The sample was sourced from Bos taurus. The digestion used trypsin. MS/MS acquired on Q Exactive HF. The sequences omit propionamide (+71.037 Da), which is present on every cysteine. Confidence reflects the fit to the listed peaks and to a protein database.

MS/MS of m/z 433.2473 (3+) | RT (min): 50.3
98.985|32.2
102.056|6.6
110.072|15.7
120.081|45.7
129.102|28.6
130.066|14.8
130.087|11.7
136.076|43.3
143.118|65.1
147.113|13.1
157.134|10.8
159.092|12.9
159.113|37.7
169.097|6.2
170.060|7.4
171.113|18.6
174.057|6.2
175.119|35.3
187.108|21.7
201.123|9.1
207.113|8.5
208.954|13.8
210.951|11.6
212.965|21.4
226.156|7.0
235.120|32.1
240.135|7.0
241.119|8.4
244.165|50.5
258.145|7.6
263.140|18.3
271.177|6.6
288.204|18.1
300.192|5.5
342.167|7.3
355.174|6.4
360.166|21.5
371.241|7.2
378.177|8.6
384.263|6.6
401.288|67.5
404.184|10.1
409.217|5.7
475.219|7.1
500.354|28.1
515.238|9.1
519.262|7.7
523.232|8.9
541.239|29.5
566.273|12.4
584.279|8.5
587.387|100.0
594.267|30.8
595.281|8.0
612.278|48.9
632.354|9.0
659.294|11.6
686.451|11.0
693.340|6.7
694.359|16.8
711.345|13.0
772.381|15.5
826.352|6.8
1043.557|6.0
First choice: HPE[Methyl]YAVSVLLR
Certainty: 90%
Calculated monoisotopic mass: 1296.7190 Da; Error: +0.8 ppm; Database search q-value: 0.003; From protein: Albumin (ALB, P02769); Residues: 361-371
Peak identities: 175.119 [y1] | 288.204 [y2] | 401.288 [y3] | 500.354 [y4] | 587.387 [y5] | 686.451 [y6] | 235.120 [b2] | 378.177 [b3] | 541.239 [b4] | 612.278 [b5] | 711.345 [b6] | 271.177 [y2-NH3] | 384.263 [y3-NH3] | 360.166 [b3-H2O] | 523.232 [b4-H2O] | 594.267 [b5-H2O] | 693.340 [b6-H2O] | 584.279 [a5] | 143.118 [int AV-CO] | 159.113 [int VS-CO] | 169.097 [int VS-H2O] | 171.113 [int AV] | 187.108 [int VS] | 240.135 [int AVS-H2O] | 241.119 [int PE[Methyl]] | 258.145 [int AVS] | 300.192 [int SVL] | 404.184 [int PE[Methyl]Y] | 475.219 [int PE[Methyl]YA] | 110.072 [imm H] | 136.076 [imm Y]